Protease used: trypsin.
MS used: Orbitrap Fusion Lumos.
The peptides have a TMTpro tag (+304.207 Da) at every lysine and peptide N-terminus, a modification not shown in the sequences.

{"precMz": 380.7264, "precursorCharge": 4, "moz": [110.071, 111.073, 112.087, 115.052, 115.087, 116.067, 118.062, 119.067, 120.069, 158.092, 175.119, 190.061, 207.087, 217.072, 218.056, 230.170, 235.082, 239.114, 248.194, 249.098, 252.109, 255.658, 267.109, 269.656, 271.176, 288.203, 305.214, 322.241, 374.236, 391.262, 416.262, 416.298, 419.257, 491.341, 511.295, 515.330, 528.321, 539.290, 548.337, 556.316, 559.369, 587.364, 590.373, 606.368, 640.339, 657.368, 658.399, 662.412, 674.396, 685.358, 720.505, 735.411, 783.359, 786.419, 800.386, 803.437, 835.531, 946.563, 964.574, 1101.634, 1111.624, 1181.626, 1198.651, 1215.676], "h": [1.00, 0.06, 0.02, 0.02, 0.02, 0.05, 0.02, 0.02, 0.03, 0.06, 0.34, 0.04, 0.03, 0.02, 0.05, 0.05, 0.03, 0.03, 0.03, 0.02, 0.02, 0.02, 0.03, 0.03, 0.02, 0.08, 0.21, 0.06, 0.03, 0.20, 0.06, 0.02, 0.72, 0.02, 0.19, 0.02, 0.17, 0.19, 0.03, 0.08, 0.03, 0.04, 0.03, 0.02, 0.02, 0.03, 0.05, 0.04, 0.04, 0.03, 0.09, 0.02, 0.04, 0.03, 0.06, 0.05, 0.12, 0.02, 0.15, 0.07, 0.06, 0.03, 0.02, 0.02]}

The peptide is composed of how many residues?
7 residues in total.

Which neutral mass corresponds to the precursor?
With 1.00728 as the proton mass, (m/z − 1.00728) × 4 = 1518.876 Da.

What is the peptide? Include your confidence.
NHEDKIR
Confidence: confident, 99%

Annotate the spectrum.
imm(H) 110.071
imm(H) 13C 111.073
imm(R-NH3) 112.087
y1-NH3 158.092
y1 175.119
HE-CO internal 239.114
HE-H2O internal 249.098
HE internal 267.109
b2-H2O 2+ 269.656
y2-NH3 271.176
y2 288.203
cleaved tag 305.214
a1 391.262
b1 419.257
a2 528.321
b2-NH3 539.290
DK internal 548.337
b2 556.316
a3 657.368
b3 685.358
y3 720.505
b4-NH3 783.359
b4 800.386
y4 835.531
y5-H2O 946.563
y5 964.574
y6 1101.634

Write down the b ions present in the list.
b1, b2, b3 and b4.

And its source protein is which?
EH domain-containing protein 1 (Ehd1, Q9WVK4), residues 209 to 215.

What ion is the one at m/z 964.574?
The annotation at m/z 964.574 is y5, which stands for the last 5 residues (EDKIR), charge 1+.